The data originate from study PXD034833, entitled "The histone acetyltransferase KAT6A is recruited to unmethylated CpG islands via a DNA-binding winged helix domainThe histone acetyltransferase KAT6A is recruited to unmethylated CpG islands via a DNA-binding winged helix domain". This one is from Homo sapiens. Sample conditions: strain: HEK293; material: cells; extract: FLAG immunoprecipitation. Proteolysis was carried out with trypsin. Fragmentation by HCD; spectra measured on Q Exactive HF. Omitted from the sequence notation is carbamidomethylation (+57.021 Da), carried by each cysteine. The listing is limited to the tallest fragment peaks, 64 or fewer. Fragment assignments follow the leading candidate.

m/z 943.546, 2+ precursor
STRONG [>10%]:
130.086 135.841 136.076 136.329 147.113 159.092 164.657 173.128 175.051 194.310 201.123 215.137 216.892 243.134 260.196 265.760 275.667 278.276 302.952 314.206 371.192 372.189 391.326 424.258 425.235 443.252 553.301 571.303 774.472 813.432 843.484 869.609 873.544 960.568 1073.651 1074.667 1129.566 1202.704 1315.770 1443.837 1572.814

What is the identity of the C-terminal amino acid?
Lysine, symbol K.

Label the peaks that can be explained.
130.086 -> y1-17; 147.113 -> y1; 173.128 -> a2; 201.123 -> b2; 215.137 -> TI internal; 243.134 -> LE internal; 260.196 -> y2; 314.206 -> b3; 371.192 -> LEQ internal; 425.235 -> b4-18; 443.252 -> b4; 553.301 -> b5-18; 571.303 -> b5; 774.472 -> y7; 813.432 -> b7; 843.484 -> y15(2+); 873.544 -> y8; 960.568 -> y9; 1073.651 -> y10; 1202.704 -> y11; 1315.770 -> y12; 1443.837 -> y13

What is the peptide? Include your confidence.
* TVLEQLELSVKDGTILK (confidence 99%)

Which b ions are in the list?
b2, b3, b4, b5 and b7.

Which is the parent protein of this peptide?
Histone acetyltransferase KAT6A (KAT6A, Q92794), residues 46 to 62.

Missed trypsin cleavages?
1: after K11.

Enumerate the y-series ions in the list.
y1, y2, y7, y8, y9, y10, y11, y12, y13 and y15.